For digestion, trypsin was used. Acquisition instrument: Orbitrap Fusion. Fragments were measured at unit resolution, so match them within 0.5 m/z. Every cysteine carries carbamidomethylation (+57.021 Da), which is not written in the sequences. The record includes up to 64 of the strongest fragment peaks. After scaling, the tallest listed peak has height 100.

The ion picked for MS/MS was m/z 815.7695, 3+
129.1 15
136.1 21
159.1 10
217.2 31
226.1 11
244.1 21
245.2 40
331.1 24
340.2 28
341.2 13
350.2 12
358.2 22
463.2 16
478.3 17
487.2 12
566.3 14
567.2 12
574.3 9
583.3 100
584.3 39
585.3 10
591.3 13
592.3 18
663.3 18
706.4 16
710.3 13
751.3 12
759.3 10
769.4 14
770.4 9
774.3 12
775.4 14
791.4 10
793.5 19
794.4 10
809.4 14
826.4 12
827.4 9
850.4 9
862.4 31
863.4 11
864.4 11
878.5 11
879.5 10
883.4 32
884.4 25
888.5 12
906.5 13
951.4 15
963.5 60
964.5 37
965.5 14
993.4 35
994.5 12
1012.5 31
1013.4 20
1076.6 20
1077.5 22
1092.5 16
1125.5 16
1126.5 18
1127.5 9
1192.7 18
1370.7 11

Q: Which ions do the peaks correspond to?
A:
y2	244.1
y3	358.2
y6	583.3
y7	769.4
y8	826.4
y9	883.4
y10	1012.5
y11	1125.5
b3	350.2
b4	478.3
b5	591.3
b6	706.4
b7	793.5
b8	906.5
b9	963.5
b10	1076.6
y1-H2O	129.1
y2-H2O	226.1
y3-H2O	340.2
y6-NH3	566.3
y8-NH3	809.4
b7-H2O	775.4
b8-H2O	888.5
a8	878.5
Imm-W	159.1
y6 13C	584.3
b7 13C	794.4
b9 13C	964.5
y10 13C	1013.4

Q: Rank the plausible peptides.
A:
  IVHQLDSLGIPFIEGGWPGANPK | firm, 99%

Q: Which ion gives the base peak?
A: The ion at m/z 583.3 is y6, corresponding to the last 6 residues (PGANPK), charge 1+.

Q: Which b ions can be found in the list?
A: b3, b4, b5, b6, b7, b8, b9 and b10.